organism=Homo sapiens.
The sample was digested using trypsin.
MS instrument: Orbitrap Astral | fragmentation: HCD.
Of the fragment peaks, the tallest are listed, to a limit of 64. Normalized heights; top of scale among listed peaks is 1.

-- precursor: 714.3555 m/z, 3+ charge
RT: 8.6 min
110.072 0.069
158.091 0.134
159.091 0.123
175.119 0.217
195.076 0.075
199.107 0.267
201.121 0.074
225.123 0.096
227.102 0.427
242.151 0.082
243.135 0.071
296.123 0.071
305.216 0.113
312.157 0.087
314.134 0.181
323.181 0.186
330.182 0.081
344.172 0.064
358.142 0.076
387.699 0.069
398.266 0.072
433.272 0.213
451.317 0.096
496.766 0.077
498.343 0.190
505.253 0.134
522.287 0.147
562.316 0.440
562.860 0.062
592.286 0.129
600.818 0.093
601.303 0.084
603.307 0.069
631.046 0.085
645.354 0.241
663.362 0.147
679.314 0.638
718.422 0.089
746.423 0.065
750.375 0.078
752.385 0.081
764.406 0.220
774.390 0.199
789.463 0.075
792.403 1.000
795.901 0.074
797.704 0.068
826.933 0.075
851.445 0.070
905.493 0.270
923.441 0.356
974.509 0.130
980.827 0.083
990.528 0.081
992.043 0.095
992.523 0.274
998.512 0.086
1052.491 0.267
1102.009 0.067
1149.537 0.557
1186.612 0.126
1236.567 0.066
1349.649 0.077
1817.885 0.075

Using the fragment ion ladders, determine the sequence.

Precursor m/z 714.3555, charge 3+, neutral mass 2140.045 Da.

The y series goes from the C-terminus, and its starting value is water plus a proton (19.018):
y1 175.119: +156.101 = R
y ion 505.253: +330.134 = a stretch that the mass alone does not identify
y ion 592.286: +87.033 = S
y ion 679.314: +87.028 = S
y ion 923.441: +244.127 = a gap that fits F + P, or L/I + M (order open)
y ion 1052.491: +129.050 = E
y ion 1149.537: +97.046 = P
y ion 1236.567: +87.030 = S
Step from the last y ion to MH+: 904.48 = a stretch that the mass alone does not identify

Take a proton (1.007) as the start and read the b series from the N-terminus:
b1 433.272: +432.265 = Q with the terminal +304.21
b2 562.316: +129.044 = E
b3 663.362: +101.046 = T
b4 792.403: +129.041 = E
b5 905.493: +113.090 = L/I
b6 992.523: +87.030 = S
b ion 1349.649: +357.126 = a stretch that the mass alone does not identify

The complement of y 923.441 lies 131.03 from b 1349.649: M
The complement of y 679.314 lies 113.10 from b 1349.649: L/I

So far the sequence reads (+304.21)-QETELSPEMLSS[330.134]R, with masses in place of the unread parts. Leu and Ile weigh the same, so both are written L.

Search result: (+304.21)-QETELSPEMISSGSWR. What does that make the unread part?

- GSW: calculated 330.133, observed 330.134
Whole peptide: calculated 2140.043 Da, measured 2140.045.

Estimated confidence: 99%
Fragment annotation: y_1 175.119 | y_4 505.253 | y_5 592.286 | y_6 679.314 | y_8 923.441 | y_9 1052.491 | y_10 1149.537 | y_11 1236.567 | b_1 433.272 | b_2 562.316 | b_3 663.362 | b_4 792.403 | b_5 905.493 | b_6 992.523 | b_9 1349.649 | y_1-NH3 158.091 | y_2-NH3 344.172 | y_7-H2O++ 387.699 | b_3-H2O 645.354 | b_4-H2O 774.390 | b_6-H2O 974.509 | int. PE-CO 199.107 | int. LS 201.121 | int. EL-H2O 225.123 | int. PE 227.102 | int. EL 243.135 | int. SPE-H2O 296.123 | int. SPE 314.134 | int. PEM 358.142 | imm(W) 159.091 | tag ion 305.216